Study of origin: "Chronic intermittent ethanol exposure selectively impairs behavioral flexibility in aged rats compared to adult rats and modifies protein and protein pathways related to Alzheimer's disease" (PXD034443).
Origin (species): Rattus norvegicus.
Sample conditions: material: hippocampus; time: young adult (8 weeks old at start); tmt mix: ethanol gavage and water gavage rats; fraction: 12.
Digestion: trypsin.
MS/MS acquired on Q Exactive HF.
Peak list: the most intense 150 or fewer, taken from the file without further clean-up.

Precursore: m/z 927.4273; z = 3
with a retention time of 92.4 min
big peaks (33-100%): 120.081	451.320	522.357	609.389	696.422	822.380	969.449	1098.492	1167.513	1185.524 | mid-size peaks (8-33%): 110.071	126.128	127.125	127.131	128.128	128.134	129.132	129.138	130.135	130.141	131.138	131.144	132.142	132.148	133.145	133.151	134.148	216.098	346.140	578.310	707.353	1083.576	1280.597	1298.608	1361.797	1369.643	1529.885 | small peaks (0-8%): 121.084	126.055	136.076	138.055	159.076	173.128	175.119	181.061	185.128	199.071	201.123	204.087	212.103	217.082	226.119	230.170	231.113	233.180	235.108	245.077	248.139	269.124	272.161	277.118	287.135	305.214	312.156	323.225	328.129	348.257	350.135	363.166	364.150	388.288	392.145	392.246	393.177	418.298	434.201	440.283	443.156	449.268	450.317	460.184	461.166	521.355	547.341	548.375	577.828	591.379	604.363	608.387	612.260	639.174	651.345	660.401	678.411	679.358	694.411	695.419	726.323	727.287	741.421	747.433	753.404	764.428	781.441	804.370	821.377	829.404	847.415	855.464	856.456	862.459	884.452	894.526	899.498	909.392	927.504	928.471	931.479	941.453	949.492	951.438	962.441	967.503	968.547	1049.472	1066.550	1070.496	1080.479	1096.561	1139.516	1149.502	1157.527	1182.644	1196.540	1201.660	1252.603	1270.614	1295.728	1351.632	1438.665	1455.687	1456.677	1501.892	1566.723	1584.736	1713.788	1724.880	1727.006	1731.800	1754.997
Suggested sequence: (tmtpro)-SGEEDFESLASQFSDC(triox)SSAK(tmtpro) [90%]
Mods: a TMTpro tag on the N-terminus, trioxidation on C16 and a TMTpro tag on K20
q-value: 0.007
Protein match: Peptidyl-prolyl cis-trans isomerase (Pin1, B0BNL2)
Residues: 100-119
Protein's organism: Rattus norvegicus
Measured neutral mass: 2779.260 Da
What each peak is: 120.081 immonium F; 121.084 immonium F 13C; 126.128 tag reporter; 127.125 tag reporter; 127.131 tag reporter; 128.128 tag reporter; 128.134 tag reporter; 129.132 tag reporter; 129.138 tag reporter; 130.135 tag reporter; 130.141 tag reporter; 131.138 tag reporter; 131.144 tag reporter; 132.142 tag reporter; 132.148 tag reporter; 133.145 tag reporter; 133.151 tag reporter; 134.148 tag reporter; 159.076 int AS; 173.128 int SL-CO; 185.128 int LA; 199.071 int ES-H2O; 201.123 int SL; 216.098 int SQ; 217.082 int ES; 235.108 int FS; 245.077 int ED; 269.124 int ASQ-H2O; 272.161 int SLA; 277.118 int FE; 287.135 int ASQ; 305.214 intact tag; 346.140 int FES-H2O; 350.135 int FSD; 363.166 int SQF; 364.150 int FES; 392.145 int EDF; 392.246 b1; 434.201 int ASQF; 449.268 b2; 451.320 y1; 522.357 y2; 578.310 b3; 591.379 y3-H2O; 609.389 y3; 678.411 y4-H2O; 679.358 a4; 696.422 y4; 707.353 b4; 804.370 b5-H2O; 822.380 b5; 829.404 y5-H2O; 847.415 y5; 941.453 a6; 951.438 b6-H2O; 962.441 y6; 969.449 b6; 1049.472 y7; 1070.496 a7; 1080.479 b7-H2O; 1098.492 b7; 1157.527 a8; 1167.513 b8-H2O; 1185.524 b8; 1196.540 y8; 1270.614 a9; 1280.597 b9-H2O; 1298.608 b9; 1351.632 b10-H2O; 1369.643 b10; 1438.665 b11-H2O; 1456.677 b11; 1566.723 b12-H2O; 1584.736 b12; 1713.788 b13-H2O; 1731.800 b13